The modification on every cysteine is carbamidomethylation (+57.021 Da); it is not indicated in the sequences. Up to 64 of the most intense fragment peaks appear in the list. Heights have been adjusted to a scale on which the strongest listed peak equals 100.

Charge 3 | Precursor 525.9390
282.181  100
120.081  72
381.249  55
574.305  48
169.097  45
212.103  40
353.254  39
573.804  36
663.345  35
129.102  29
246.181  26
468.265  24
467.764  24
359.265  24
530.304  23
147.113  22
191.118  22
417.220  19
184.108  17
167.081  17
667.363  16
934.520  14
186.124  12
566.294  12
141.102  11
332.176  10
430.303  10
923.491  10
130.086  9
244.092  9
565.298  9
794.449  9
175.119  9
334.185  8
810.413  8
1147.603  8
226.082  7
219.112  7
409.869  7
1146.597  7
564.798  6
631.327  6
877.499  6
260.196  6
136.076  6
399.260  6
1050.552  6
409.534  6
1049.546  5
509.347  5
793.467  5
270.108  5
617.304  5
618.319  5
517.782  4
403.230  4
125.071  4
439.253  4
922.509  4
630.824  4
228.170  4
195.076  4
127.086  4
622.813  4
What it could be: {"FAPNPDGPLHLGNAR": "firm, 99%"}
PTMs: none
Molecular formula: C70H106N22O20
Calculated monoisotopic mass: 1574.7954 Da
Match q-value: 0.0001
Residues the ladder does not order: F1-A2, P8-L9, G12-A14
Fragment annotation:
282.181  100 ?
120.081  72 immonium F
381.249  55 ?
574.305  48 y11++ M+1
169.097  45 ?
212.103  40 ?
353.254  39 ?
573.804  36 y11++
663.345  35 ?
129.102  29 ?
246.181  26 ?
468.265  24 y9++ M+1
467.764  24 y9++
359.265  24 ?
530.304  23 y5
147.113  22 ?
191.118  22 a2
417.220  19 y4
184.108  17 ?
167.081  17 ?
667.363  16 y6
934.520  14 y9
186.124  12 ?
566.294  12 ?
141.102  11 ?
332.176  10 ?
430.303  10 ?
923.491  10 ?
130.086  9 ?
244.092  9 ?
565.298  9 ?
794.449  9 ?
175.119  9 y1
334.185  8 y6++
810.413  8 ?
1147.603  8 y11 M+1
226.082  7 ?
219.112  7 b2
409.869  7 ?
1146.597  7 y11
564.798  6 y11-H2O++
631.327  6 ?
877.499  6 y8
260.196  6 ?
136.076  6 ?
399.260  6 ?
1050.552  6 y10 M+1
409.534  6 ?
1049.546  5 y10
509.347  5 ?
793.467  5 ?
270.108  5 int. PDG
617.304  5 int. PDGPLH
618.319  5 ?
517.782  4 ?
403.230  4 ?
125.071  4 ?
439.253  4 y8++
922.509  4 ?
630.824  4 y12++
228.170  4 ?
195.076  4 ?
127.086  4 ?
622.813  4 ?

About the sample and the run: The sample: organism: Metallosphaera javensis; material: whole cells; treatment: none (host monoculture). Proteolysis: trypsin. MS instrument: Orbitrap Exploris 480 | fragmentation: HCD.